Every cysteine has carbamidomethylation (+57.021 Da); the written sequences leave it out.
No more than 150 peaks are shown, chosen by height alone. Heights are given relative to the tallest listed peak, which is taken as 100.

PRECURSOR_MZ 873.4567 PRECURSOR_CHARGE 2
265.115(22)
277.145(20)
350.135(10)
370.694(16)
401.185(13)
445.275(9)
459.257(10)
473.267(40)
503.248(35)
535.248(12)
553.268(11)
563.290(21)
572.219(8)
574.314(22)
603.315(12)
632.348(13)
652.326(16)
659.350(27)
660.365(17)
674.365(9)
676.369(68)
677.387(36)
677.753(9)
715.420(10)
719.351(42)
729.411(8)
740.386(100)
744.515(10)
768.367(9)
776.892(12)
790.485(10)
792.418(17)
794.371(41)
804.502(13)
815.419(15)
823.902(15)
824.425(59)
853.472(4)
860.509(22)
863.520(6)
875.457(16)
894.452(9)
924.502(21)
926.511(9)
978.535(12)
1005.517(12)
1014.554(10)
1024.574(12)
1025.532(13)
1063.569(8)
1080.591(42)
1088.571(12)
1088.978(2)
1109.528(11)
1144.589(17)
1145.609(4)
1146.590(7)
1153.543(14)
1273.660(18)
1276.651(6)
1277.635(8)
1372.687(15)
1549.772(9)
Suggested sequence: VPIYEGYALPHAIM[Oxidation]R [moderate, 65%]; else VPIYEGYALP[Oxidation]HAIMR [very weak, 30%]
Precursor neutral mass: 1744.899 Da
Peak labels (best match): internal YEG at 350.135 | b4 at 473.267 | internal PIYE at 503.248 | b6 at 659.350 | y6 at 740.386 | y14-NH3++ at 815.419 | y7 at 853.472 | y8-CH4SO at 860.509 | y8 at 924.502 | y10-CH4SO at 1080.591 | y10 at 1144.589 | y11 at 1273.660 | y13 at 1549.772

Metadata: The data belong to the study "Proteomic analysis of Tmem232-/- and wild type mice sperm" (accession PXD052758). The sample was sourced from Mus musculus. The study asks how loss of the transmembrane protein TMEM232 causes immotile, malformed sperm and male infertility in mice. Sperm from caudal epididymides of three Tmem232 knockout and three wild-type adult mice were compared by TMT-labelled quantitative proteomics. Experimental condition: material: sperm from caudal epididymis; time: 8 weeks old; multiplexed genotypes: Tmem232 knockout and wild type. Proteolytic enzyme: trypsin. Measurements were performed with timsTOF Pro as the instrument. The software merged each recognised isotope cluster into one peak at charge 1.